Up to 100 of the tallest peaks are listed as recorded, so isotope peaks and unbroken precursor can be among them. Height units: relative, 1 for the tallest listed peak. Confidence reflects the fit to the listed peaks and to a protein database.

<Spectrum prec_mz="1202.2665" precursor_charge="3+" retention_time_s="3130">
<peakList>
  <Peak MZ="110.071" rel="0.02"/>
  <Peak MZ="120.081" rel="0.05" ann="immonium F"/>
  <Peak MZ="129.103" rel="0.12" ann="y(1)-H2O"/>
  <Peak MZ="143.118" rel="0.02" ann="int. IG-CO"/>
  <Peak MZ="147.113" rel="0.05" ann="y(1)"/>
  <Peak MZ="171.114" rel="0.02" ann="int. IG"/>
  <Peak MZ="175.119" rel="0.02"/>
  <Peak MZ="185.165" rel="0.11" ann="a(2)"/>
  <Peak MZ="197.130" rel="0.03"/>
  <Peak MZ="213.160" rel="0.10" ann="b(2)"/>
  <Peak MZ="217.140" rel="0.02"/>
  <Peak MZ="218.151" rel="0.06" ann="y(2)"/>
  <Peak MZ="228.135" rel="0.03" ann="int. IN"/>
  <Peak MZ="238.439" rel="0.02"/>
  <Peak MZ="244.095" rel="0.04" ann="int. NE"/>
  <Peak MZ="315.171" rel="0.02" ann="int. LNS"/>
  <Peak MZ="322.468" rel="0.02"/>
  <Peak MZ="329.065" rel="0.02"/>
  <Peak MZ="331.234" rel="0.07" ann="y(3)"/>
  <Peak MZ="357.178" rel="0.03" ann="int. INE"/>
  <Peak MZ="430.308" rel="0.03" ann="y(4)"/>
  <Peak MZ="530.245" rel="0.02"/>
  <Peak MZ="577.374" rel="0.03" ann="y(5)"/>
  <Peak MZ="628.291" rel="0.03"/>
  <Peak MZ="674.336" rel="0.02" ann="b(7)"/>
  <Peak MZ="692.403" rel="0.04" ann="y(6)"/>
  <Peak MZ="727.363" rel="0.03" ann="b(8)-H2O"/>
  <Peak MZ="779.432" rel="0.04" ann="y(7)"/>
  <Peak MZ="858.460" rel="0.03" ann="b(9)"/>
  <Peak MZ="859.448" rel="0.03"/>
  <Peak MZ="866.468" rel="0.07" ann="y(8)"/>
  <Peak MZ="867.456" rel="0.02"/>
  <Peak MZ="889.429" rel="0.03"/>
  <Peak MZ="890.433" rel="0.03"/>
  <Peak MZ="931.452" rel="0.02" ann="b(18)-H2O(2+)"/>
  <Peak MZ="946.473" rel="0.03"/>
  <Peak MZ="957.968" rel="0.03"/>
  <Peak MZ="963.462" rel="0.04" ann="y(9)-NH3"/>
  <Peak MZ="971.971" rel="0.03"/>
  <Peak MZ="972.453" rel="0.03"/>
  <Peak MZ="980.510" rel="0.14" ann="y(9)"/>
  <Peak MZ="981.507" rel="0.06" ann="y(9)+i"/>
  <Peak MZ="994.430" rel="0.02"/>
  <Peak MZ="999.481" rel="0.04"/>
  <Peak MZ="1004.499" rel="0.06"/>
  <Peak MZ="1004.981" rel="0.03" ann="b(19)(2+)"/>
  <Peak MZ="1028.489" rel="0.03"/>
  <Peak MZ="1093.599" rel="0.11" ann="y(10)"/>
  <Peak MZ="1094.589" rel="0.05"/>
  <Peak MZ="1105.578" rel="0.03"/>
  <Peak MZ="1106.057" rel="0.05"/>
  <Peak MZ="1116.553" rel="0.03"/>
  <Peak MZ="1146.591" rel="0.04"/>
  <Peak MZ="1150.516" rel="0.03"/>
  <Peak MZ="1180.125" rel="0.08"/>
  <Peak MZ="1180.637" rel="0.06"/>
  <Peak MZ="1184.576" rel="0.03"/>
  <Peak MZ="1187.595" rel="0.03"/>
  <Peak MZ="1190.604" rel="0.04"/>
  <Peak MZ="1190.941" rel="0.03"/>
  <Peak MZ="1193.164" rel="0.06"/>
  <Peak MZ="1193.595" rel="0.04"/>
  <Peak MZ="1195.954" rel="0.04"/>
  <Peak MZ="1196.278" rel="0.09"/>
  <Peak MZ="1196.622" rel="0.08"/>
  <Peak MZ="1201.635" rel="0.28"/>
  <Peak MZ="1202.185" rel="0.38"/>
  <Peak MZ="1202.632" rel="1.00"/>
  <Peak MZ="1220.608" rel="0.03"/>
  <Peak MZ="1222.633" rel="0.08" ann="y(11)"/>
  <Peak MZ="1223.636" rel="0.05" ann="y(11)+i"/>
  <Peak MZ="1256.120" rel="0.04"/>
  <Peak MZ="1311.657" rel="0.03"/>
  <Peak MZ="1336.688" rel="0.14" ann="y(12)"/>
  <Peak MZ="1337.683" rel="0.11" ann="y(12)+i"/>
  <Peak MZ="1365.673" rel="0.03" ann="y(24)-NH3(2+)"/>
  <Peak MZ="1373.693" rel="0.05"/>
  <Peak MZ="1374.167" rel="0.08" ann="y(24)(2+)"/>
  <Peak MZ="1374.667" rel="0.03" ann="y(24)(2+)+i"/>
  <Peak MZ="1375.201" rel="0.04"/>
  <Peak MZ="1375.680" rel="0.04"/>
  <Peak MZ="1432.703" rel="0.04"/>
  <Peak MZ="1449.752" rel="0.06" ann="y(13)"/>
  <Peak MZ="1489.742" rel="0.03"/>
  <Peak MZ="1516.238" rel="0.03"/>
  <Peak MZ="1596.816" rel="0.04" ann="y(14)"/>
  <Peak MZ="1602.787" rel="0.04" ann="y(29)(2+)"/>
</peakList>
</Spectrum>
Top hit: VITSGTDAIGVR[+0.9840]FEESSEEFINELNSSDFVIAK
P(correct): 45%
Other contenders: VITSGTDAIGVRFEESSEEFINELNSSDFVIAK as its M+1 isotope, probability 40%
Measured neutral mass: 3603.778 Da

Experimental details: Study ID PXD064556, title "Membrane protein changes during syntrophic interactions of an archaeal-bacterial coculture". Species listed for the study: Nitratidesulfovibrio vulgaris str. Hildenborough and Methanococcus maripaludis S2. Conditions of this sample: treatment: monoculture; material: whole cells; medium: CCMA medium, anaerobic, 37 °C; time: stationary phase. The proteins underwent trypsin digestion. Acquired on Orbitrap Exploris 480 with HCD.